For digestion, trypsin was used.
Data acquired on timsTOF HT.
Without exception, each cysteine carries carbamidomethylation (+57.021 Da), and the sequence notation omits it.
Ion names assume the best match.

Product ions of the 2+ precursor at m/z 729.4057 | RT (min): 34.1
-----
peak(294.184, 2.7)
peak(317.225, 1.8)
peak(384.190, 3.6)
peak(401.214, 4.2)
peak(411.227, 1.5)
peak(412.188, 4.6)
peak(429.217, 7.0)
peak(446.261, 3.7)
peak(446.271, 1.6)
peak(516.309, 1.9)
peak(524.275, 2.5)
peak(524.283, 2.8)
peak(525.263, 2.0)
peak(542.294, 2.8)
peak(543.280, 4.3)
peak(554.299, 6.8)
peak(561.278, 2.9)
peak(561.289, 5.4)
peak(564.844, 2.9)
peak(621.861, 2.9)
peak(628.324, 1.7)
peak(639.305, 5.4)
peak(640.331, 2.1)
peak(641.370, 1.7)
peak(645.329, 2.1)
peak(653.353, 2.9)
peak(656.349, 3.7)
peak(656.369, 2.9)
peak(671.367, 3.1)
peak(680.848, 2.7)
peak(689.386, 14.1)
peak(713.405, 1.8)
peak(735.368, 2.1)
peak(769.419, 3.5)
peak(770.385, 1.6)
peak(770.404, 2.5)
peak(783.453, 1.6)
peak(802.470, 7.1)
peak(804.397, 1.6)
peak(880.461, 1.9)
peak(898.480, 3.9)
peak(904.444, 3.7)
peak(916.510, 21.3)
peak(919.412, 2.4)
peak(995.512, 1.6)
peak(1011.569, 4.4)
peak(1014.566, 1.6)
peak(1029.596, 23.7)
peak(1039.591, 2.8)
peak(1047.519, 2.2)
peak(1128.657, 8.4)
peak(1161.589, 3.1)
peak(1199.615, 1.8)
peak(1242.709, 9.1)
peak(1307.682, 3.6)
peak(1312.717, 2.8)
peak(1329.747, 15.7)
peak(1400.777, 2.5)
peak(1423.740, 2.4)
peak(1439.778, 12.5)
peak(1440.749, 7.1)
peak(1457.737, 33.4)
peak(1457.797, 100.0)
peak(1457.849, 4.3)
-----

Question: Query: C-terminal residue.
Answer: Lysine, written K.

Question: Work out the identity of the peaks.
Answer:
446.261,y4
561.289,y5 +D
689.386,y6 +K
802.470,y7 +I
916.510,y8 +N
1029.596,y9 +I
1128.657,y10 +V
564.844,y10++
1242.709,y11 +N
621.861,y11++
1329.747,y12 +S
1400.777,y13 +A
429.217,b5
542.294,b6 +I
656.349,b7 +N
769.419,b8 +I
543.280,y5-H2O
671.367,y6-H2O
1011.569,y9-H2O
1312.717,y12-NH3
656.369,y12-H2O++
412.188,b5-NH3
524.283,b6-H2O
525.263,b6-NH3
639.305,b7-NH3
995.512,b10-NH3
401.214,a5
1457.797,precursor

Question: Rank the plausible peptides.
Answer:
1) GASNVINIKDEGLK [high]